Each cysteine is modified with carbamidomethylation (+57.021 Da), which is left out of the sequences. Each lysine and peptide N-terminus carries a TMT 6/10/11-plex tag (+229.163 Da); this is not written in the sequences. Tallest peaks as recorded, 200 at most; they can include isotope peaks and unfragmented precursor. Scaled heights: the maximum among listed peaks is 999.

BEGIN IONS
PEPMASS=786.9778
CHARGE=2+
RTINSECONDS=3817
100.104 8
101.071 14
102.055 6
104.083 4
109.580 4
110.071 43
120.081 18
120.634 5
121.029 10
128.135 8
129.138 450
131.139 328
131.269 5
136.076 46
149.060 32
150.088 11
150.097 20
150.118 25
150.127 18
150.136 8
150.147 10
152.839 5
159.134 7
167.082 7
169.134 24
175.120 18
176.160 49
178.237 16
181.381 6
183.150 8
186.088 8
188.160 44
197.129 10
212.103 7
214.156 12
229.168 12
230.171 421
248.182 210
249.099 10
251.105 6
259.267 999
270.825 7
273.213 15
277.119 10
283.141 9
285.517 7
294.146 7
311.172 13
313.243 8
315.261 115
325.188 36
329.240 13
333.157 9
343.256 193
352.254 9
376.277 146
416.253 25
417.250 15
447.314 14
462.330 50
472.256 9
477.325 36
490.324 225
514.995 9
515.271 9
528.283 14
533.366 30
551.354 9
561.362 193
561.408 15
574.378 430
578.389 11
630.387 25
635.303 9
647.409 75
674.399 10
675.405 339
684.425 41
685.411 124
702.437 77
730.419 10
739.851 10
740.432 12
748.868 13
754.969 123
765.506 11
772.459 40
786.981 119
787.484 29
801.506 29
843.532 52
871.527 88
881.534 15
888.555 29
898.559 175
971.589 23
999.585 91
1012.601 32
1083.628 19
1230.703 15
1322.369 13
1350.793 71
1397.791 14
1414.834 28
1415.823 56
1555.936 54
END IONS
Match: LFANPVQPTK
Assignment confidence: 0.99
Competing matches: none close
Calculated mass: 1571.9441 Da; Precursor error: -1.9 ppm; Cleavages seen: 9 of 9; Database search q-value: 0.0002; Protein match: Histidine--tRNA ligase (hisS, O32039); Position in protein: 95-104; Protein's organism: Bacillus subtilis; Order not shown by the fragments: none
Peak annotations: 376.277 -> y1, 477.325 -> y2, 574.378 -> y3, 702.437 -> y4, 801.506 -> y5, 898.559 -> y6, 1012.601 -> y7, 1230.703 -> y9, 343.256 -> b1, 490.324 -> b2, 561.362 -> b3, 675.405 -> b4, 772.459 -> b5, 871.527 -> b6, 999.585 -> b7, 684.425 -> y4-H2O, 685.411 -> y4-NH3, 881.534 -> y6-NH3, 315.261 -> a1, 462.330 -> a2, 533.366 -> a3, 647.409 -> a4, 843.532 -> a6, 971.589 -> a7, 786.981 -> parent++, 169.134 -> internal PV-CO, 186.088 -> internal AN, 197.129 -> internal PV, 212.103 -> internal NP, 283.141 -> internal ANP, 311.172 -> internal NPV, 325.188 -> internal PVQ, 333.157 -> internal FAN, 101.071 -> immonium Q, 120.081 -> immonium F, 230.171 -> intact tag, 128.135 -> reporter ion, 129.138 -> reporter ion, 131.139 -> reporter ion, 787.484 -> parent++ isotope

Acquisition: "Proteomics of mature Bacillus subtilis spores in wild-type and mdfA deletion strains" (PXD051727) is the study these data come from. The analysed material came from Bacillus subtilis PY79. Recorded for this sample: strain: PY79; material: mature spores; extract: high pH reversed-phase peptide fraction; fraction: 7. Digestion protease: trypsin. Spectra from Orbitrap Fusion.